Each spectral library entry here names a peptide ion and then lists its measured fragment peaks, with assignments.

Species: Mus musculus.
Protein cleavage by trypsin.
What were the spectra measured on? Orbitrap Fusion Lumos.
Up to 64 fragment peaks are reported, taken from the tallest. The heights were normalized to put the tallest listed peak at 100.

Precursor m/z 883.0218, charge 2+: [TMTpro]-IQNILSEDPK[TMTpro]
```
230.169 / 8.4%
232.176 / 2.1%
243.108 / 1.2% (int. QN)
305.213 / 9.6% (cleaved tag)
319.209 / 1.1%
356.191 / 1.9% (int. QNI)
388.287 / 3.0%
390.302 / 9.0% (a_1+)
418.297 / 22.5% (b_1+)
451.318 / 6.3% (y_1+)
518.360 / 1.3% (a_2+)
546.356 / 9.9% (b_2+)
548.371 / 100.0% (y_2+)
632.403 / 2.0% (a_3+)
660.398 / 17.0% (b_3+)
663.397 / 6.7% (y_3+)
745.487 / 6.2% (a_4+)
773.482 / 21.4% (b_4+)
792.440 / 3.4% (y_4+)
879.472 / 10.0% (y_5+)
886.565 / 13.6% (b_5+)
955.585 / 1.1% (b_6-H2O+)
973.597 / 4.8% (b_6+)
992.554 / 9.0% (y_6+)
1057.528 / 1.6%
1084.629 / 2.5% (b_7-H2O+)
1102.637 / 4.5% (b_7+)
1105.639 / 2.3% (y_7+)
1199.654 / 1.5% (b_8-H2O+)
1200.641 / 3.2% (b_8-NH3+)
1217.667 / 34.9% (b_8+)
1330.717 / 1.9% (y_9-NH3+)
1347.737 / 3.1% (y_9+)
1460.824 / 1.3%
1535.864 / 1.7%
1603.890 / 2.9%
1604.893 / 8.5%
1747.019 / 2.0%
```
ID confidence: very high, 99%

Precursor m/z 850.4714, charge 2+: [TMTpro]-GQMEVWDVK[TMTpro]
```
110.071 / 9.3%
120.080 / 4.3%
136.075 / 5.1%
159.091 / 7.0% (imm W)
173.149 / 6.1%
175.118 / 12.7%
178.304 / 7.6%
179.169 / 4.8%
228.134 / 4.1%
230.169 / 53.0%
232.176 / 12.6%
272.171 / 12.0%
305.214 / 37.0% (cleaved tag)
323.224 / 9.2%
348.258 / 5.5%
360.158 / 4.9% (int. MEV)
362.235 / 27.3% (b_1+)
376.250 / 9.3%
379.263 / 5.1%
388.287 / 12.2%
404.282 / 5.8%
418.298 / 9.1%
441.243 / 9.2%
451.319 / 96.8% (y_1+)
452.286 / 4.5%
462.299 / 10.9% (a_2+)
550.387 / 70.9% (y_2+)
593.339 / 14.9% (a_3+)
605.352 / 4.6%
621.333 / 24.1% (b_3+)
665.413 / 38.6% (y_3+)
667.260 / 4.2%
669.400 / 4.8%
696.383 / 7.0%
722.381 / 18.4% (a_4+)
750.376 / 100.0% (b_4+)
821.446 / 14.8%
832.518 / 5.0%
841.474 / 11.0%
841.951 / 4.3% (p-NH3++)
842.013 / 4.7%
936.511 / 4.2%
950.561 / 17.7% (y_5+)
979.578 / 33.9%
990.416 / 7.3%
993.416 / 6.8%
996.434 / 5.3%
1007.529 / 6.3% (a_6+)
1035.524 / 24.2% (b_6+)
1079.603 / 8.6% (y_6+)
1150.548 / 96.2% (b_7+)
1211.640 / 6.7%
1249.618 / 26.4% (b_8+)
1308.890 / 4.2%
1309.089 / 4.9%
1395.726 / 6.7%
1468.759 / 9.9%
1470.767 / 8.2%
1472.706 / 5.3%
1516.703 / 9.6%
1521.776 / 5.6%
1525.783 / 5.6%
1527.791 / 7.9%
1538.791 / 27.0%
```
ID confidence: very high, 99%

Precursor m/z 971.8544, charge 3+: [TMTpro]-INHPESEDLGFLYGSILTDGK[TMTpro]
```
110.071 / 3.9% (imm H)
115.555 / 1.9%
120.080 / 7.2% (imm F)
121.035 / 1.9%
135.293 / 2.4%
136.075 / 5.9% (imm Y)
145.266 / 2.4%
147.968 / 2.5%
185.932 / 2.8%
230.169 / 5.4%
234.778 / 2.7%
240.133 / 2.6%
290.112 / 3.8%
305.213 / 7.7% (cleaved tag)
351.627 / 2.9%
418.297 / 6.5% (b_1+)
434.253 / 4.5%
451.319 / 10.3% (y_1+)
491.766 / 4.4% (b_6++)
508.339 / 47.7% (y_2+)
532.339 / 16.5% (b_2+)
547.279 / 5.0% (b_7-H2O++)
558.202 / 7.2% (int. PESED)
623.365 / 31.0% (y_3+)
641.402 / 17.1% (a_3+)
669.397 / 58.4% (b_3+)
724.413 / 50.9% (y_4+)
728.301 / 3.5%
837.496 / 48.7% (y_5+)
895.492 / 17.2% (b_5+)
897.471 / 3.5%
932.931 / 3.5%
939.471 / 8.1%
950.586 / 6.2% (y_6+)
982.982 / 3.5%
1030.027 / 4.0% (b_16-H2O++)
1037.611 / 9.4% (y_7+)
1076.613 / 3.4% (y_8-H2O+)
1094.632 / 19.6% (y_8+)
1111.555 / 5.8%
1208.580 / 4.8% (b_8-H2O+)
1226.592 / 70.7% (b_8+)
1246.923 / 3.6%
1257.694 / 13.4% (y_9+)
1311.679 / 9.5% (a_9+)
1339.672 / 23.2% (b_9+)
1361.318 / 4.0%
1370.784 / 3.9% (y_10+)
1378.682 / 5.4% (b_10-H2O+)
1396.698 / 100.0% (b_10+)
1497.752 / 4.2%
1515.767 / 36.6% (a_11+)
1525.757 / 6.8% (b_11-H2O+)
1543.763 / 51.6% (b_11+)
1628.847 / 7.9% (a_12+)
1656.847 / 22.7% (b_12+)
1708.145 / 5.0%
1820.905 / 5.0%
1899.966 / 4.0%
1943.038 / 5.7%
1945.948 / 8.4% (b_15-H2O+)
```
ID confidence: very high, 99%

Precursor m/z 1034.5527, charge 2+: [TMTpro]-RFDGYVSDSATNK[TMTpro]
```
116.321 / 2.7%
124.047 / 3.0%
138.055 / 6.0%
139.017 / 3.3%
142.979 / 3.7%
178.303 / 13.1%
179.169 / 4.0%
184.656 / 3.5%
214.233 / 4.3%
230.170 / 17.1%
233.180 / 11.1%
248.287 / 4.1%
250.125 / 4.6%
298.969 / 4.3%
305.214 / 17.7% (cleaved tag)
332.163 / 4.7%
388.287 / 8.3%
419.294 / 9.6%
451.320 / 19.7% (y_1+)
461.315 / 8.1% (b_1+)
565.362 / 11.2% (y_2+)
585.013 / 5.4%
591.351 / 4.5% (b_2-NH3+)
625.408 / 8.4%
651.425 / 14.4%
666.409 / 12.7% (y_3+)
689.843 / 4.6%
706.384 / 22.2% (b_3-NH3+)
723.410 / 100.0% (b_3+)
824.480 / 18.7% (y_5+)
915.492 / 5.0%
926.465 / 6.1% (b_5-NH3+)
943.497 / 5.5% (b_5+)
973.128 / 4.9%
1012.540 / 7.9%
1014.570 / 6.1%
1025.540 / 8.0% (p-H2O++)
1100.554 / 4.5%
1129.592 / 5.3% (b_7+)
1147.599 / 5.7%
1172.646 / 5.3%
1227.596 / 11.4% (b_8-NH3+)
1244.620 / 93.6% (b_8+)
1345.693 / 12.7% (y_10+)
1363.782 / 5.0%
1374.684 / 8.0%
1503.749 / 5.1% (b_11+)
1617.795 / 6.8% (b_12+)
1618.762 / 18.4%
1635.799 / 16.5%
1836.953 / 5.4%
1838.913 / 6.5%
1868.949 / 5.7%
1889.940 / 17.7%
1894.943 / 5.8%
1896.944 / 9.6%
1906.956 / 34.7%
1935.960 / 5.8%
2051.071 / 16.3%
```
ID confidence: very high, 99%

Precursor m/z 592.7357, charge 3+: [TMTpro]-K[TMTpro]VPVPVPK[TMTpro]
```
169.132 / 5.8% (int. VP-CO)
197.128 / 4.1% (int. VP)
230.169 / 7.1%
232.176 / 1.4%
305.214 / 4.6% (cleaved tag)
319.209 / 1.6%
387.236 / 1.5%
388.287 / 3.3%
391.247 / 1.8%
418.295 / 2.7%
445.327 / 1.5%
451.319 / 6.2% (y_1+)
502.357 / 1.5%
516.355 / 2.6%
547.369 / 3.1%
548.372 / 100.0% (y_2+)
577.379 / 1.9%
647.440 / 3.7% (y_3+)
652.466 / 1.2%
675.447 / 1.6%
709.519 / 3.8% (a_1+)
736.503 / 1.7%
737.515 / 21.9% (b_1+)
743.489 / 1.0%
744.492 / 33.9% (y_4+)
808.030 / 3.7%
808.588 / 10.1% (a_2+)
836.583 / 41.3% (b_2+)
843.563 / 2.6% (y_5+)
871.567 / 1.8%
872.568 / 4.2%
933.637 / 4.4% (b_3+)
940.613 / 10.1% (y_6+)
1004.709 / 24.6% (a_4+)
1032.703 / 54.3% (b_4+)
1039.682 / 2.5% (y_7+)
1068.689 / 1.8%
1071.701 / 1.3%
1085.767 / 2.3%
1129.760 / 1.7% (b_5+)
1184.578 / 4.0%
1200.831 / 6.4% (a_6+)
1228.825 / 16.4% (b_6+)
1461.941 / 1.5%
1463.945 / 2.7%
1616.053 / 8.7%
1620.068 / 10.2%
```
ID confidence: very high, 99%